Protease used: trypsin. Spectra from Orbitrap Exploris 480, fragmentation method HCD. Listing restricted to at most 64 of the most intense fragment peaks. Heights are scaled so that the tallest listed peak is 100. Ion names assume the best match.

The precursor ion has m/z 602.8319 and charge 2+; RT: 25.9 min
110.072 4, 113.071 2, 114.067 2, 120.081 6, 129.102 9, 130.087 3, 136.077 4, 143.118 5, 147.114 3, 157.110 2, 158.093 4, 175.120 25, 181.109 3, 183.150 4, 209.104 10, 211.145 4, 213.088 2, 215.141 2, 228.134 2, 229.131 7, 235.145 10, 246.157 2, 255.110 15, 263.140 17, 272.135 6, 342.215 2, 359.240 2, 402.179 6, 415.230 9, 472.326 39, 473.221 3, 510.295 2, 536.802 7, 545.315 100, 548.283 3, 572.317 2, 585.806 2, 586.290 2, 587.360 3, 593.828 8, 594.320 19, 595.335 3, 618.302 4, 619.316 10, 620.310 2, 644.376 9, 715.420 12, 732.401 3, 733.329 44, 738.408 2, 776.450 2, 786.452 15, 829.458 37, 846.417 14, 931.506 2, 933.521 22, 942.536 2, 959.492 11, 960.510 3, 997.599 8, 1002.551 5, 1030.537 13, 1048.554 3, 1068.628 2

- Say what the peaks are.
  120.081	imm. F
157.110	y1-H2O
158.093	y1-NH3
175.120	y1
229.131	y2-NH3
246.157	y2
255.110	b2-NH3
272.135	b2
342.215	y3-NH3
359.240	y3
402.179	b3-NH3
472.326	y4
473.221	b4-NH3
536.802	y10-NH3²⁺
545.315	y10²⁺
587.360	y5
593.828	p-H2O²⁺
594.320	p-NH3²⁺
618.302	b6
644.376	y6
715.420	y7
733.329	b7
786.452	y8
846.417	b8
931.506	a9
933.521	y9
959.492	b9
1030.537	b10

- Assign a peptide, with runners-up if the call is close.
    DRFAAGDLLAR [99%]

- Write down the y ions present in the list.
  y1, y2, y3, y4, y5, y6, y7, y8, y9 and y10.

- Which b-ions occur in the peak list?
  b2, b6, b7, b8, b9 and b10.

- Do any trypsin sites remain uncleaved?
  1, namely after R2.

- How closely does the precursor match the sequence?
  The mass error is +11.0 ppm, as the calculated m/z is 602.8253.